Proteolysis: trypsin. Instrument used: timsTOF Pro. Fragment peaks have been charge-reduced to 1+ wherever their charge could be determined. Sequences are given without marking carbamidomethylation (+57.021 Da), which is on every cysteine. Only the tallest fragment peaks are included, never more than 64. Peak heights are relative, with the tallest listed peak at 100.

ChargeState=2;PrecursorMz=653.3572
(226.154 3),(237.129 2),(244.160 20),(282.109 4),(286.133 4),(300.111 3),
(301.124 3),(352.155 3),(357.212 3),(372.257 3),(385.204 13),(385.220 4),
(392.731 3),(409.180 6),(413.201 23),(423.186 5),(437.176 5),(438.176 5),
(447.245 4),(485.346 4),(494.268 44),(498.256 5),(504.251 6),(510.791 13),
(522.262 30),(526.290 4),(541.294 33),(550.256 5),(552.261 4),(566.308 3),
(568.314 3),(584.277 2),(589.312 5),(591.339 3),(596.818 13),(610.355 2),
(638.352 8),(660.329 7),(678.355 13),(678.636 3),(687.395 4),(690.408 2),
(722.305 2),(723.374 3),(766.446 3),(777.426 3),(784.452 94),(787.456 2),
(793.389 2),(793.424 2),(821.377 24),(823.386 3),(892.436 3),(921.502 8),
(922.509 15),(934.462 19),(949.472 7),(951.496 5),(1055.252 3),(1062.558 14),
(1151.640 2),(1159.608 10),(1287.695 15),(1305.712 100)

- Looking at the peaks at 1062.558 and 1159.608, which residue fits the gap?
  They sit 97.050 apart, and that matches proline (P) (residue mass 97.053).

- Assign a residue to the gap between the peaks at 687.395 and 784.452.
  The match is proline (P): gap 97.057, residue mass 97.053.

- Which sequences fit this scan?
    IGDVHPSDLKPK - almost certain

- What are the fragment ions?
  226.154 y2-H2O
357.212 a4
372.257 y3
385.204 b4
392.731 y7++
409.180 GDVH internal
413.201 PSDL internal
437.176 HPSD internal
485.346 y4
494.268 a5
504.251 b5-H2O
510.791 y9++
522.262 b5
541.294 PSDLK internal
568.314 y10++
596.818 y11++
638.352 PSDLKP internal
687.395 y6
766.446 y7-H2O
784.452 y7
821.377 b8
921.502 y8
934.462 b9
1062.558 b10
1159.608 b11
1305.712 precursor

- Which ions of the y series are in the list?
  y3, y4, y6, y7, y8, y9, y10 and y11.

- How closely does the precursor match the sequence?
  The calculated value is m/z 653.3617, and the resulting error is -6.9 ppm.

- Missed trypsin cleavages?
  No.